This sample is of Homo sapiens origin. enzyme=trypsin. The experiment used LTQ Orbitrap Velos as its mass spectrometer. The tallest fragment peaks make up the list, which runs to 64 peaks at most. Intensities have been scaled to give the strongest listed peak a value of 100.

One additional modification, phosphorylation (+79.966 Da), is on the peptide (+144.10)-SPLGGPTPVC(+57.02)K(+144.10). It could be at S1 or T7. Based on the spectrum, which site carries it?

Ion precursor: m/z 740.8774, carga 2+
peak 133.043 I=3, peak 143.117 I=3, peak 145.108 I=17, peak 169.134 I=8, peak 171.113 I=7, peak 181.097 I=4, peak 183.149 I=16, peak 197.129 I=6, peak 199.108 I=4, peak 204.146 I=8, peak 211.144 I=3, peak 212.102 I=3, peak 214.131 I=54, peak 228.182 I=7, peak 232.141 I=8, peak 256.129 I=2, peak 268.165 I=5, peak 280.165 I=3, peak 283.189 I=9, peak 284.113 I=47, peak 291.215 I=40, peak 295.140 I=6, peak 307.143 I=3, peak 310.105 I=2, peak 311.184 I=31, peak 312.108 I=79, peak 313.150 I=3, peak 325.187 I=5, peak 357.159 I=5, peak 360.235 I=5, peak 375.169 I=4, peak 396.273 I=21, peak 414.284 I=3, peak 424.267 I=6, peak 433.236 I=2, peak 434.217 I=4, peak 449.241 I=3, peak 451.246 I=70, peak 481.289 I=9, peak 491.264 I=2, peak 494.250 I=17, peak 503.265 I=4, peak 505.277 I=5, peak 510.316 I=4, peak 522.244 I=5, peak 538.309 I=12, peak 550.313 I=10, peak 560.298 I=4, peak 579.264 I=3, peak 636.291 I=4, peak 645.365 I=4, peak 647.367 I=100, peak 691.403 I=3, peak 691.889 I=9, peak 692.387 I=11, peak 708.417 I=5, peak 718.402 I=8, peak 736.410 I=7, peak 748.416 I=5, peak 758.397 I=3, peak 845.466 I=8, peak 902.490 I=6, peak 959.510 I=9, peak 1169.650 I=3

Assigned site S1: (+144.10)-S(+79.97)PLGGPTPVC(+57.02)K(+144.10). The ions b1 at 312.108, y6 at 845.466 and y8 at 959.510 fit S1 and not T7.

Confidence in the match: 0.99
Interpreted peaks: 133.043 = immonium C(cam), 143.117 = int. LG-CO, 145.108 = intact tag, 169.134 = int. PV-CO, 171.113 = int. LG, 181.097 = int. PT-H2O, 183.149 = int. PL-CO, 197.129 = int. PV, 199.108 = int. PT, 211.144 = int. PL, 212.102 = int. GGP, 256.129 = int. GPT, 268.165 = int. PLG, 284.113 = a1, 291.215 = y1, 311.184 = b2-H3PO4, 312.108 = b1, 313.150 = int. GGPT, 325.187 = int. PLGG, 357.159 = int. PVC(+57.02), 424.267 = b3-H3PO4, 433.236 = y2-H2O, 434.217 = y2-NH3, 451.246 = y2, 481.289 = b4-H3PO4, 494.250 = a3, 522.244 = b3, 538.309 = b5-H3PO4, 550.313 = y3, 579.264 = b4, 636.291 = b5, 647.367 = y4, 691.889 = parent-H3PO4^2, 692.387 = parent-H3PO4^2+i, 736.410 = b7-H3PO4, 748.416 = y5, 845.466 = y6, 902.490 = y7, 959.510 = y8, 1169.650 = y10